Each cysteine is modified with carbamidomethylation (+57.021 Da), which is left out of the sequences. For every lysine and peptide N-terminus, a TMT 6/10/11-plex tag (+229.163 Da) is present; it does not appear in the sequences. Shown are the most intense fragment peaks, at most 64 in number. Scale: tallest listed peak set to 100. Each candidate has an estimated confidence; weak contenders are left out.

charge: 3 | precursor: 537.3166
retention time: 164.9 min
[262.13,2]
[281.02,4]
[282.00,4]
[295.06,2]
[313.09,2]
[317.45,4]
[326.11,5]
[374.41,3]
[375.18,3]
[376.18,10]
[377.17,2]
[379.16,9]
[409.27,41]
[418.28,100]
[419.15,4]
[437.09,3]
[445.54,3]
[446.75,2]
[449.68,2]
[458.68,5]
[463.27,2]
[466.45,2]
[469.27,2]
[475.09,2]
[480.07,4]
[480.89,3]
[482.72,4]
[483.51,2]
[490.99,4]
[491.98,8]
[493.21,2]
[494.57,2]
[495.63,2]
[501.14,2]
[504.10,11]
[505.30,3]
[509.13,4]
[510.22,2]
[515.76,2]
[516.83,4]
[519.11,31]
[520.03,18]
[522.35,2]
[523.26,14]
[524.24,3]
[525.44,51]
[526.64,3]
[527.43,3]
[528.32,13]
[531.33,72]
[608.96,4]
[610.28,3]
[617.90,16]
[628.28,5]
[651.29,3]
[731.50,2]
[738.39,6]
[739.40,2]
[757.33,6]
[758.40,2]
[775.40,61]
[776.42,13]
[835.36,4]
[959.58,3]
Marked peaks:
y1 376.18
y1 iso1 377.17
b5-H2O^2 379.16
y5-H2O^2 409.27
y5^2 418.28
y2 523.26
y2 iso1 524.24
p-H2O^3 531.33
b9^2 617.90
b4 628.28
y3 651.29
y4 738.39
y4 iso1 739.40
b5 775.40
b5 iso1 776.42
y5 835.36
b7 959.58
Peptide call: LALTFPSQM[+15.9949]K - 0.99
Modified residues: oxidation on M9 | Elemental formula: C68[13C]8H126N14[15N]2O19S | Monoisotopic mass: 1608.9315 Da | Precursor mass error: -2.2 ppm | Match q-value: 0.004 | Order not shown by the fragments: L1-T4

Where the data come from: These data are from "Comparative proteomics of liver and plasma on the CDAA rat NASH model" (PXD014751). The material is from Rattus norvegicus. Sample conditions: strain: Han Wistar (RjHan:WI); time: 12 weeks on diet; diet: CDAA and CSAA animals mixed in one TMT plex. The protease here was trypsin. Tandem mass spectra were obtained on Orbitrap Fusion Lumos by means of CID fragmentation. Low-resolution MS/MS; allow 0.5 m/z on fragment masses.